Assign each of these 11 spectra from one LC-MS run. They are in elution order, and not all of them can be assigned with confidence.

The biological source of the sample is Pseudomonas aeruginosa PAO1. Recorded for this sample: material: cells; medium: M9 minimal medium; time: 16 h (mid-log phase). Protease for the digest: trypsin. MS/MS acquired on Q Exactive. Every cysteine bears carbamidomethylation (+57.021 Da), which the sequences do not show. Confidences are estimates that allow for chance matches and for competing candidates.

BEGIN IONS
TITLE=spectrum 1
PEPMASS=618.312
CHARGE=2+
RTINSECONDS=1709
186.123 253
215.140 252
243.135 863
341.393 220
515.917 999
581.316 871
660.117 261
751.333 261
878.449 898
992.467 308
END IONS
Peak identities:
581.316  y(5)
878.449  y(8)
243.135  b(2)
215.140  a(2)
Proposed sequence: LENPEAPAHTR at M+1
Confidence in the match: 80%
Precursor neutral mass: 1234.609 Da (M+1 peak)

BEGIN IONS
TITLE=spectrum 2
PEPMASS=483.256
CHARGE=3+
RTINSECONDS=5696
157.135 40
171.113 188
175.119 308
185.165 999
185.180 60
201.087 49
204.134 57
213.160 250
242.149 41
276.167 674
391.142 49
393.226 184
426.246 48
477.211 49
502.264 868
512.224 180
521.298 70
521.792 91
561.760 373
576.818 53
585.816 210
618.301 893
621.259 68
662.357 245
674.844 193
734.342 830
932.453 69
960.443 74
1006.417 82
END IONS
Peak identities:
175.119  y(1)
276.167  y(2)
502.264  y(4)
512.224  y(10)^2+
561.760  y(11)^2+
618.301  y(12)^2+
674.844  y(13)^2+
213.160  b(2)
621.259  y(5)-18
1006.417  y(10)-17
185.165  a(2)
Proposed sequence: VILVGNVGGDPETR and a sodium ion in place of a proton (+21.982 Da), position not fixed by the fragments
Confidence in the match: 90%
Precursor neutral mass: 1446.746 Da

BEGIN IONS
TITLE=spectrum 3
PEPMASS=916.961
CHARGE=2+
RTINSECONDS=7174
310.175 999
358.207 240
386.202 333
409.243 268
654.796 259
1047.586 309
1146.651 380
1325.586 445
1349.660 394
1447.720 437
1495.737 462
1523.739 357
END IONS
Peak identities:
310.175  y(2)
409.243  y(3)
1447.720  y(12)
386.202  b(4)
1523.739  b(14)
358.207  a(4)
1495.737  a(14)
Proposed sequence: ATNVVDNYQQLGVVYK plus a sodium ion in place of a proton (+21.982 Da), site not determined
Confidence in the match: 40%
Precursor neutral mass: 1831.907 Da

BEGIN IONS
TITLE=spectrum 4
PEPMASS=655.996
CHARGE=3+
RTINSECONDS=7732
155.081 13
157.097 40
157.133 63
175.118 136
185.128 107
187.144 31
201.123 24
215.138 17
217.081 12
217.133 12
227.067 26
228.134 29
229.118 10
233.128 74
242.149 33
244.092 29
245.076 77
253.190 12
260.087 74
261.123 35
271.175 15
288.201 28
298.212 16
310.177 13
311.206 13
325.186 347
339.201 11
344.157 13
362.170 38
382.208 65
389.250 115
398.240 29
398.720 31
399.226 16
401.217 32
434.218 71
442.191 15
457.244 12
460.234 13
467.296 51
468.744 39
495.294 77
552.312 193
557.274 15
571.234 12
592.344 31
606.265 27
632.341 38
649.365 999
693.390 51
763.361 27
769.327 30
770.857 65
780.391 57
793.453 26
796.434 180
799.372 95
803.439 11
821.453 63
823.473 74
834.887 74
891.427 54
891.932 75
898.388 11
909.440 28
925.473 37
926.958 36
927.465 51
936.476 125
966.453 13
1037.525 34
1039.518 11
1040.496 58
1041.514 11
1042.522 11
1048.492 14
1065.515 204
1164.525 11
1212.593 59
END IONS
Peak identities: none
Proposed sequence: no confident match
Precursor neutral mass: 1964.966 Da

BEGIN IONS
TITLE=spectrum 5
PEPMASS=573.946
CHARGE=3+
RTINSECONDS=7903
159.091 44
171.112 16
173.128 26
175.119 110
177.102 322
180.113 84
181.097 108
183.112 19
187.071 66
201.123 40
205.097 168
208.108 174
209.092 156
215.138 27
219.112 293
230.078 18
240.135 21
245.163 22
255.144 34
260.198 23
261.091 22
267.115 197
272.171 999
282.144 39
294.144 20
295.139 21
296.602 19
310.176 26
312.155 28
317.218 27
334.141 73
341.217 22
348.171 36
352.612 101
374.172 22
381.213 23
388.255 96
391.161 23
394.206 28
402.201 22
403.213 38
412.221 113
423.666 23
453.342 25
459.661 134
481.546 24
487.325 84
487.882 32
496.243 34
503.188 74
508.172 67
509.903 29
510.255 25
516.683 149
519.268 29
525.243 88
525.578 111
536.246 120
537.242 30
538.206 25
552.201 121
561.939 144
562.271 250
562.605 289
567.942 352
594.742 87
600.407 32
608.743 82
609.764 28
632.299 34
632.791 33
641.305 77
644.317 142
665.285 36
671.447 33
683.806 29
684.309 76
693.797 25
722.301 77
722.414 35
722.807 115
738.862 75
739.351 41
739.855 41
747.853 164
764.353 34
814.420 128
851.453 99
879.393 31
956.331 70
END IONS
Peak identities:
260.198  y(2)
317.218  y(3)
388.255  y(4)
487.325  y(5)
600.407  y(6)
671.447  y(7)
519.268  y(10)^2+
641.305  y(12)^2+
747.853  y(15)^2+
632.299  y(12)-18^2+
632.791  y(12)-17^2+
738.862  y(15)-18^2+
739.351  y(15)-17^2+
208.108  b(2)-18
209.092  b(2)-17
536.246  b(6)-18
665.285  b(7)-18
764.353  b(8)-18
255.144  a(3)
567.942  p-18^3+
341.217  internal-LVAG
739.855  y(15)-17^2+ iso1
Proposed sequence: QPGGVDEVDNALVAGIK with a calcium ion in place of two protons (+37.947 Da) (unlocalised)
Confidence in the match: 90%
Precursor neutral mass: 1718.816 Da

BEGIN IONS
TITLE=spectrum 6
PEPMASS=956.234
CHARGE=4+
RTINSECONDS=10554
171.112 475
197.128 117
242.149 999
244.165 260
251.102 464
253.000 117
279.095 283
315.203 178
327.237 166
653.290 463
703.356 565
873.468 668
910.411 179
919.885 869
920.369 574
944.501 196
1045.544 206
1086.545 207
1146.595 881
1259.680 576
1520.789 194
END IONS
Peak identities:
244.165  y(2)
315.203  y(3)
1086.545  y(9)
171.112  b(2)
242.149  b(3)
Proposed sequence: AVALPVSVPSHCELM[+15.9949]RPAAEQFAASVESLQWQAPK at M+1
Confidence in the match: 60%
Precursor neutral mass: 3820.907 Da (M+1 peak)

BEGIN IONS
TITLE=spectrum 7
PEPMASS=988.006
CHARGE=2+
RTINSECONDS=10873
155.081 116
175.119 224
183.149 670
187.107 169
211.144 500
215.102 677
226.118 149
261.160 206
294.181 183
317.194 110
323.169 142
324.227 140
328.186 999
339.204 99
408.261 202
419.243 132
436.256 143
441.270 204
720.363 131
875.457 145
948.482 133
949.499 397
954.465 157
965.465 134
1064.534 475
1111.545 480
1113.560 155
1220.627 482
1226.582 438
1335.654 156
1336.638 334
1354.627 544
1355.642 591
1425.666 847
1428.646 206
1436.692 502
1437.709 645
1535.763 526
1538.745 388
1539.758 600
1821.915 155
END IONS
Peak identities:
175.119  y(1)
419.243  y(3)
720.363  y(6)
948.482  y(8)
1111.545  y(9)
1354.627  y(11)
1425.666  y(12)
1538.745  y(13)
155.081  b(2)
226.118  b(3)
323.169  b(4)
436.256  b(5)
408.261  a(5)
324.227  internal-PIL
1355.642  y(11) iso1
1539.758  y(13) iso1
Proposed sequence: GPAPILAQDYEVTAEMLR at M+1
Confidence in the match: 99%
Modifications: none; Precursor neutral mass: 1973.997 Da (M+1 peak); Order not fixed by the main ion series: G1-P2, Q8-D9, E11-V12, T13-E15, M16-L17

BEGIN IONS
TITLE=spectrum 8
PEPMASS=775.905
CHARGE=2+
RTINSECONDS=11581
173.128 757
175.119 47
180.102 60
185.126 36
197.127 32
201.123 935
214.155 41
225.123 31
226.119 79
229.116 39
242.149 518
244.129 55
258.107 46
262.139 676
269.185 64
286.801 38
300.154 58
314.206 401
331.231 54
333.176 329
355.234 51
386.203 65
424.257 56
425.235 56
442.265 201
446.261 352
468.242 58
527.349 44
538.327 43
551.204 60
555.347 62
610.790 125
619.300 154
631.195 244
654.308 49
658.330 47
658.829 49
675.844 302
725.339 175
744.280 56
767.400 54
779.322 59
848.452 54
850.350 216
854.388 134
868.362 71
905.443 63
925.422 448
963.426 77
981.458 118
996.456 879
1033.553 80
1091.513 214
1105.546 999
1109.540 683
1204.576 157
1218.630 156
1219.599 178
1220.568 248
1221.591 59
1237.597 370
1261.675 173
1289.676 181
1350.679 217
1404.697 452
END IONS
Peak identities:
262.139  y(2)
333.176  y(3)
446.261  y(4)
654.308  y(6)
725.339  y(7)
854.388  y(8)
925.422  y(9)
996.456  y(10)
1109.540  y(11)
1237.597  y(12)
619.300  y(12)^2+
1350.679  y(13)
675.844  y(13)^2+
201.123  b(2)
314.206  b(3)
442.265  b(4)
555.347  b(5)
1105.546  b(11)
1218.630  b(12)
1289.676  b(13)
1404.697  b(14)
244.129  y(2)-18
1219.599  y(12)-18
1220.568  y(12)-17
610.790  y(12)-17^2+
424.257  b(4)-18
425.235  b(4)-17
538.327  b(5)-17
173.128  a(2)
1261.675  a(13)
185.126  internal-LA
214.155  internal-LQ-28
242.149  internal-LQ
300.154  internal-LAD
355.234  internal-LLQ
Proposed sequence: SLLQLAAEAADLADK plus a sodium ion in place of a proton (+21.982 Da), site not determined
Confidence in the match: 90%
Precursor neutral mass: 1549.795 Da

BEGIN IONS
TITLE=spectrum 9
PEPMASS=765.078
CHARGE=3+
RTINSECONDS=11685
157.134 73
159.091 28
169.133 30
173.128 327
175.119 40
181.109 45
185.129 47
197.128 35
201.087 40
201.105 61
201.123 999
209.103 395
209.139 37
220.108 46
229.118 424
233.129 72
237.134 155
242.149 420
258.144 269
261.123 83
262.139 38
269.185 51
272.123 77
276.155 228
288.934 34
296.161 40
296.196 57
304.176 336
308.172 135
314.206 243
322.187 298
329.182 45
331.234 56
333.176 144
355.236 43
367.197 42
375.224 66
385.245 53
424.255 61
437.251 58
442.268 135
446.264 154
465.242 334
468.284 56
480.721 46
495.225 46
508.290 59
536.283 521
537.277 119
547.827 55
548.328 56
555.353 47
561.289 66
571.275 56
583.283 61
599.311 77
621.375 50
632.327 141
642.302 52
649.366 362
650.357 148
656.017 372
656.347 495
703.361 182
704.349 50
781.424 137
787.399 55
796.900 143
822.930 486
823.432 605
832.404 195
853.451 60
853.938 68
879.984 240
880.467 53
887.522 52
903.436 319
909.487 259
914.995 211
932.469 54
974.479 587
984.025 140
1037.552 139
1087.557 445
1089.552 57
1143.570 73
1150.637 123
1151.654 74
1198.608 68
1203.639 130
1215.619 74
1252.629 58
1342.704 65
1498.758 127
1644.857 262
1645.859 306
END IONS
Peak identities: none
Proposed sequence: no confident match
Precursor neutral mass: 2292.212 Da

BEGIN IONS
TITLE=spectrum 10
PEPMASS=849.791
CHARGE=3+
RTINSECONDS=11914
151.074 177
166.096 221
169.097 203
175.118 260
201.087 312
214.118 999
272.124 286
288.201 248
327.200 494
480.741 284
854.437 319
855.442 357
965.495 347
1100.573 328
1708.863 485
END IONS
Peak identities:
175.118  y(1)
965.495  y(8)
854.437  y(14)^2+
214.118  b(2)
327.200  b(3)
Proposed sequence: VNLLGLTQPQLEQFFESIGEKR at M+1
Confidence in the match: 60%
Precursor neutral mass: 2546.351 Da (M+1 peak)

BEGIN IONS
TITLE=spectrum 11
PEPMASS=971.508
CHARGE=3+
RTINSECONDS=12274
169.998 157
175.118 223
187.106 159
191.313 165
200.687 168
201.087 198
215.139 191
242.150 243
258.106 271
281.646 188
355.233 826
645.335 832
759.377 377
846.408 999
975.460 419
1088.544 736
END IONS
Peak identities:
175.118  y(1)
645.335  y(5)
759.377  y(6)
846.408  y(7)
975.460  y(8)
1088.544  y(9)
355.233  b(3)
201.087  internal-EA
215.139  internal-TL
242.150  internal-LQ
258.106  internal-QE
Proposed sequence: LLQLSTLDLQQEIQEALESNPMLER at M+1
Confidence in the match: 90%
Modifications: none; Precursor neutral mass: 2911.502 Da (M+1 peak); Order not fixed by the main ion series: L1-Q3, L4-A16, P21-E24